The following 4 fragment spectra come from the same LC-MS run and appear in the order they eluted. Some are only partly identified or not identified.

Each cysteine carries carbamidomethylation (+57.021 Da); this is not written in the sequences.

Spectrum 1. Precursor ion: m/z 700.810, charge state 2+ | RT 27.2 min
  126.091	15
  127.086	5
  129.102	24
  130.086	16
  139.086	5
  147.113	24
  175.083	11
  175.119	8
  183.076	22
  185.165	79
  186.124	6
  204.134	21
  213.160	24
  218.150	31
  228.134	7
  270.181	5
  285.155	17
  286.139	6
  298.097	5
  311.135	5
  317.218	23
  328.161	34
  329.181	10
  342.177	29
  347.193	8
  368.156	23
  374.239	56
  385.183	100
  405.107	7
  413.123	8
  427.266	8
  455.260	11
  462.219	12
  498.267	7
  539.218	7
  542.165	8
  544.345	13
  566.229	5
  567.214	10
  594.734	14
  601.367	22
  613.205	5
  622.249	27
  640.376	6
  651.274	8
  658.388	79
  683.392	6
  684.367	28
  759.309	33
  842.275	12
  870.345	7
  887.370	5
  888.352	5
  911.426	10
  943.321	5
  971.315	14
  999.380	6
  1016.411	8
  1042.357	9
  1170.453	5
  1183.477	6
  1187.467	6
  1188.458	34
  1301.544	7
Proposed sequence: VLGDQQ[+0.9840]HCDEAK
Conf.: favoured
Next best: VLGDQ[+0.9840]QHCDEAK (outside chance)
Same sequence; the site is what is uncertain.
Neutral mass: 1399.605 Da
Assigned peaks (best match): 147.113 = y1, 218.150 = y2, 347.193 = y3, 462.219 = y4, 622.249 = y5, 759.309 = y6, 888.352 = y7, 1016.411 = y8, 1188.458 = y10, 594.734 = y10 2+, 1301.544 = y11, 651.274 = y11 2+, 213.160 = b2, 270.181 = b3, 1183.477 = b10, 129.102 = y1-H2O, 130.086 = y1-NH3, 329.181 = y3-H2O, 870.345 = y7-H2O, 999.380 = y8-NH3, 1170.453 = y10-H2O, 185.165 = a2, 286.139 = LGD internal, 405.107 = CDE internal, 413.123 = HCD internal, 542.165 = Q[+0.9840]HCD internal

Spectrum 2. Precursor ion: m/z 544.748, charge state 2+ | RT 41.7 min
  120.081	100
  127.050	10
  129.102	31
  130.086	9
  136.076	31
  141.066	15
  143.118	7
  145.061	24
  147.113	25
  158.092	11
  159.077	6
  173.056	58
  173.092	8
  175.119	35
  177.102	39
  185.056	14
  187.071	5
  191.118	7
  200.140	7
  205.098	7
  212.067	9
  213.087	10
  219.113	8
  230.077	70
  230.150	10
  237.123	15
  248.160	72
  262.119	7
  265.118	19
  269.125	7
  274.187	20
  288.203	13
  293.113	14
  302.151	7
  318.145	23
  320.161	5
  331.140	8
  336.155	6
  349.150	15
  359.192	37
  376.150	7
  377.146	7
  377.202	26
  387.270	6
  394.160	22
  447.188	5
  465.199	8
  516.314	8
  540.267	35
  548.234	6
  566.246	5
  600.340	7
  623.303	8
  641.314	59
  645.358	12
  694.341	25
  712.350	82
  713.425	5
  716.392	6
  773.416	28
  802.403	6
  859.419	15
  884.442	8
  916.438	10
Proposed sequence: DGGFATYETK
Conf.: secure
Neutral mass: 1087.481 Da
Assigned peaks: 147.113 = y1, 248.160 = y2, 377.202 = y3, 540.267 = y4, 641.314 = y5, 712.350 = y6, 859.419 = y7, 916.438 = y8, 173.056 = b2, 230.077 = b3, 377.146 = b4, 129.102 = y1-H2O, 130.086 = y1-NH3, 230.150 = y2-H2O, 359.192 = y3-H2O, 623.303 = y5-H2O, 694.341 = y6-H2O, 212.067 = b3-H2O, 145.061 = a2, 349.150 = a4, 173.092 = AT internal, 177.102 = GF-CO internal, 191.118 = FA-CO internal, 205.098 = GF internal, 219.113 = FA internal, 237.123 = TY-CO internal, 262.119 = GGF internal, 265.118 = TY internal, 293.113 = YE internal, 302.151 = FAT-H2O internal, 318.145 = ATY-H2O internal, 320.161 = FAT internal, 336.155 = ATY internal, 376.150 = TYE-H2O internal, 394.160 = TYE internal, 465.199 = ATYE internal, 120.081 = imm. F, 136.076 = imm. Y

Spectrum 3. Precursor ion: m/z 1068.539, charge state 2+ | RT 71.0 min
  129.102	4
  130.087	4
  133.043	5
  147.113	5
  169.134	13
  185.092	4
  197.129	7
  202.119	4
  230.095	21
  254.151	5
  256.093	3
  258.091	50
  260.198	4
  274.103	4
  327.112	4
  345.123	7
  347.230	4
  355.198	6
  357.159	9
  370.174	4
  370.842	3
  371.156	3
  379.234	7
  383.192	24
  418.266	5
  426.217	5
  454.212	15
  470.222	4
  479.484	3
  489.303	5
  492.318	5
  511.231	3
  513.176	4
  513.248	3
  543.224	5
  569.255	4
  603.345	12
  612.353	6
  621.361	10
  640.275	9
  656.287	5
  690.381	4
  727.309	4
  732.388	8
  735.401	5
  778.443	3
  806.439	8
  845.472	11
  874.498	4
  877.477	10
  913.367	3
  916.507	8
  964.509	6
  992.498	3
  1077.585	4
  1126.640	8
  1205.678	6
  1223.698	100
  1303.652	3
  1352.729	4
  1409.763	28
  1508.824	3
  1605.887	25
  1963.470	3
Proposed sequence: GESPCPVGEPPLALENAASLK
Conf.: secure
Neutral mass: 2135.063 Da
Assigned peaks: 147.113 = y1, 260.198 = y2, 347.230 = y3, 418.266 = y4, 489.303 = y5, 603.345 = y6, 732.388 = y7, 845.472 = y8, 916.507 = y9, 1126.640 = y11, 1223.698 = y12, 612.353 = y12 2+, 1352.729 = y13, 1409.763 = y14, 1508.824 = y15, 1605.887 = y16, 274.103 = b3, 371.156 = b4, 727.309 = b7, 913.367 = b9, 129.102 = y1-H2O, 130.087 = y1-NH3, 1205.678 = y12-H2O, 256.093 = b3-H2O, 513.176 = b5-H2O, 169.134 = PV-CO internal, 185.092 = SP internal, 197.129 = PV internal, 230.095 = PC-CO internal, 254.151 = PVG internal, 258.091 = PC internal, 327.112 = SPC-H2O internal, 345.123 = SPC internal, 357.159 = CPV internal, 379.234 = PPLA internal, 383.192 = PVGE internal, 454.212 = PCPV internal, 492.318 = PPLAL internal, 511.231 = PCPVG internal, 621.361 = PPLALE internal, 640.275 = PCPVGE internal, 133.043 = imm. C(cam)

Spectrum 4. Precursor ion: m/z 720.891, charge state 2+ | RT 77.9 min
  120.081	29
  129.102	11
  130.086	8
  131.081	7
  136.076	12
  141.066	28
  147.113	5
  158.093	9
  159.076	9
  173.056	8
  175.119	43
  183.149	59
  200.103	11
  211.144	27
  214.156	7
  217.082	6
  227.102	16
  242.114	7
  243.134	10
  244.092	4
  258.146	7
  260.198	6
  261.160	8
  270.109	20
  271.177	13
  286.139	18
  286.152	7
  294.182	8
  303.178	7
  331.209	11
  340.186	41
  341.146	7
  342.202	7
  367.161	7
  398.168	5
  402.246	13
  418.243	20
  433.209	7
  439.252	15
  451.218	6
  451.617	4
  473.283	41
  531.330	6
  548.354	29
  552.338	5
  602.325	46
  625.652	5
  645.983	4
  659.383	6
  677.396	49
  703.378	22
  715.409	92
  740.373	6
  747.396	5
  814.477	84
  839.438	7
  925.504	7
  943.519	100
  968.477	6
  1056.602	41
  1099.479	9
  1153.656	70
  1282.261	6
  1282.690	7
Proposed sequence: GTQ[+0.9840]PLEVLEAVQR
Conf.: secure
Neutral mass: 1439.767 Da
Assigned peaks: 175.119 = y1, 303.178 = y2, 402.246 = y3, 473.283 = y4, 602.325 = y5, 715.409 = y6, 814.477 = y7, 943.519 = y8, 1056.602 = y9, 1153.656 = y10, 1282.690 = y11, 159.076 = b2, 158.093 = y1-NH3, 286.152 = y2-NH3, 925.504 = y8-H2O, 141.066 = b2-H2O, 270.109 = b3-H2O, 367.161 = b4-H2O, 131.081 = a2, 183.149 = PL-CO internal, 211.144 = PL internal, 227.102 = Q[+0.9840]P internal, 243.134 = LE internal, 340.186 = Q[+0.9840]PL internal, 342.202 = LEV internal, 439.252 = PLEV internal, 552.338 = PLEVL internal

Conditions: The sample originates from Homo sapiens. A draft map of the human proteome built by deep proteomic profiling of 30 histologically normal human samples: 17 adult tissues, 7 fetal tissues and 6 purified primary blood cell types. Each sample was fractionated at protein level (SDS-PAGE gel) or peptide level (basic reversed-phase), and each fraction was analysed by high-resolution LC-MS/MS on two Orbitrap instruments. Experimental condition: clinical group: histologically normal; time: fetal; material: placenta; extract: basic reversed-phase peptide fractionation; method: basic reversed-phase fractionation, LTQ Orbitrap Elite; fraction: 04. The fragmentation method was HCD.